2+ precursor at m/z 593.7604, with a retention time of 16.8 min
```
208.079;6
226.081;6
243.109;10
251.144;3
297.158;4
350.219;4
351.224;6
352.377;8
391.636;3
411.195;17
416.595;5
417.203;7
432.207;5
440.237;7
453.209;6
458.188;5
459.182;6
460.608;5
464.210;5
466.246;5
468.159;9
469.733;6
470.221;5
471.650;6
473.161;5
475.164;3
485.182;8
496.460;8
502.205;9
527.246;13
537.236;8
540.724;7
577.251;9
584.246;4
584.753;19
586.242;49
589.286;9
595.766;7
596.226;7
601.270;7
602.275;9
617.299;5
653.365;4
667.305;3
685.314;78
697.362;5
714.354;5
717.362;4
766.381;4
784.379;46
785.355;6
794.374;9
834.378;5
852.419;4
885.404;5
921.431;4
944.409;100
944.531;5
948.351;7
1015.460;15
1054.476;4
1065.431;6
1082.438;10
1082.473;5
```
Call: NGAC(+57.02)VVIHSDD, 99%
Formula: C47H75N15O19S
Precursor error: -1.8 ppm
Bonds covered: 8 of 10
Protein match: Imidazolonepropionase related amidohydrolase (CCNA_02050, A0A0H3C824)
Measured neutral mass: 1185.506 Da
Identified fragments:
y4 473.16
y5 +I 586.24
y6 +V 685.31
y7 +V 784.38
y8 +C(+57.02) 944.41
y9 +A 1015.46
b3 +NGA 243.11
b5 +C(+57.02)V 502.21
b6 +V 601.27
b7 +I 714.35
b9^2+ +HS 469.73
b10^2+ +D 527.25
y6-H2O 667.31
y7-H2O 766.38
y10-H2O 1054.48
b3-NH3 226.08
b5-NH3 485.18
b6-NH3 584.25
b8-NH3 834.38
b8-H2O^2+ 417.20
b9-NH3 921.43
prec-H2O^2+ 584.75
internal-VIH 350.22
internal-IHSD 453.21

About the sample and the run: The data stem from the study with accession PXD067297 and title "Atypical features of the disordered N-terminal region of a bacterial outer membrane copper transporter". Sampled organism(s): Caulobacter vibrioides NA1000. The digest was prepared with trypsin. Data acquired on timsTOF Pro.